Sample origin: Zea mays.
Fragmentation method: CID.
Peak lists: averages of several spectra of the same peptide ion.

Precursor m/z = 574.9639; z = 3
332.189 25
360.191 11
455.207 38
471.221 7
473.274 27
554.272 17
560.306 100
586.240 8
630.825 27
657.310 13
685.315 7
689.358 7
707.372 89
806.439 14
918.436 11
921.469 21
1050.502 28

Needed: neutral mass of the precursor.
1721.870 Da, the result of (m/z minus 1.00728) times 3.

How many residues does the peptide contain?
Peptide length = 15 residues.

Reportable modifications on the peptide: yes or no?
The answer is no.

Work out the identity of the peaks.
b_3 at 332.19; y_3 at 360.19; internal PIED at 455.21; internal MPIE at 471.22; y_4 at 473.27; b_5 at 560.31; y_6-H2O at 689.36; y_6 at 707.37; y_7 at 806.44; y_8 at 921.47; y_9 at 1050.50

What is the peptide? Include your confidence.
1) AFLMPIEDVFSIQVN | confident

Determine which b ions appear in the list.
b3 and b5.

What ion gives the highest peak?
The identity of the m/z 560.306 peak is b_5: the first 5 residues (AFLMP), charge 1+.